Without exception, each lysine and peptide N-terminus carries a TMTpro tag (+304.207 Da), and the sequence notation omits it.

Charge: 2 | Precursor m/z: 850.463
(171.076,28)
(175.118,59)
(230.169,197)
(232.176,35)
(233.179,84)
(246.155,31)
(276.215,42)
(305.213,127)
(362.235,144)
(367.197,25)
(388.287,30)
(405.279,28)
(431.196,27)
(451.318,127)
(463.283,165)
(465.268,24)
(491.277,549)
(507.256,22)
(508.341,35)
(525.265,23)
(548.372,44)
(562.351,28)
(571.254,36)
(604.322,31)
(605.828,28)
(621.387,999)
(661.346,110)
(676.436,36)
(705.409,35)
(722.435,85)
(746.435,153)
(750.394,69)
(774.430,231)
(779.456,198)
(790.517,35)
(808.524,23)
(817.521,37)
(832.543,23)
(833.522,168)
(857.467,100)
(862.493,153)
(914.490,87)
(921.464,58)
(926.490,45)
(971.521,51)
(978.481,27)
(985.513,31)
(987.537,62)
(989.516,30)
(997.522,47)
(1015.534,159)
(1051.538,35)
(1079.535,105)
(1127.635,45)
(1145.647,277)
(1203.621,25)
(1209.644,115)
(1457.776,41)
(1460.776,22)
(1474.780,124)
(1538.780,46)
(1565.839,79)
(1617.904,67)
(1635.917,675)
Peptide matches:
1. GEP(ox)GLM(ox)GTP(ox)GK | probable
Elemental formula: C60[13C]14H124N14[15N]4O24S
Calculated mass: 1698.9108 Da
Explained intensity: 63%
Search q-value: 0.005
Order not shown by the fragments: none
Peak labels:
- P(ox)G internal, 171.076
- cleaved tag, 305.213
- b1, 362.235
- P(ox)GLM(ox) internal, 431.196
- y1, 451.318
- a2, 463.283
- b2, 491.277
- y2, 508.341
- b3, 604.322
- y3, 621.387
- b4, 661.346
- y4-17, 705.409
- y4, 722.435
- a5, 746.435
- b5, 774.430
- y5, 779.456
- b6-64, 857.467
- y6-64, 862.493
- b7-64, 914.490
- b6, 921.464
- y6, 926.490
- b7, 978.481
- b8-64, 1015.534
- a8, 1051.538
- b8, 1079.535
- y9-64, 1145.647
- y9, 1209.644

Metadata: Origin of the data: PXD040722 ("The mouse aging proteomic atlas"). The sample was taken from Mus musculus. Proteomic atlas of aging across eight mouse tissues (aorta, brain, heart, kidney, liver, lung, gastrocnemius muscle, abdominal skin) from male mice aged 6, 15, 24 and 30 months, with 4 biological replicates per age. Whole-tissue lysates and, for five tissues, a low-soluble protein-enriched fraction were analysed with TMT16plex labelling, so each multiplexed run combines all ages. Conditions of this sample: strain: C57BL/6J; genotype: wild type; mixed in run: ages 6, 15, 24 and 30 months. Enzymatic digestion was performed using trypsin. MS instrument: Orbitrap Fusion Lumos.